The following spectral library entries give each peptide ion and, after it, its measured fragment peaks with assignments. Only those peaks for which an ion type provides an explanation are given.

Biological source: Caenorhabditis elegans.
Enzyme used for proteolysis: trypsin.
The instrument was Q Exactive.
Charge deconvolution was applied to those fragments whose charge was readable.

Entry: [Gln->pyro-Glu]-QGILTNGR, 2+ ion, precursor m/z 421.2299
158.092 4 y1-NH3
169.060 4 b2
175.119 12 y1
187.144 7 internal LT-CO
197.129 2 internal LT-H2O
215.115 2 y2-NH3
215.138 6 internal LT
232.140 11 y2
254.149 14 a3
280.660 2 y5²⁺
282.144 4 b3
329.155 4 y3-NH3
346.183 38 y3
412.227 2 precursor-H2O²⁺
429.219 2 y4-H2O
430.206 4 y4-NH3
447.230 100 y4
496.274 2 b5
542.304 14 y5-H2O
560.315 38 y5
Posterior probability: 99%

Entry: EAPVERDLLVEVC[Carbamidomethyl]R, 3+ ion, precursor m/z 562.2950
157.107 1 y1-H2O
158.092 2 y1-NH3
169.133 8 internal PV-CO
173.092 25 a2
175.119 13 y1
183.076 7 b2-H2O
197.128 4 internal PV
201.087 2 b2
201.123 6 internal VE-CO
229.118 5 internal VE
318.123 10 y2-NH3
335.148 11 y2
401.179 3 internal ERD
434.218 31 y3
597.297 15 internal PVERD
662.329 47 y5
710.380 13 internal PVERDL
775.406 11 y6
779.365 15 b7-H2O
892.451 19 b8-H2O
1005.534 15 b9-H2O
1288.666 16 y10
1387.734 20 y11
1484.787 100 y12
Posterior probability: 99%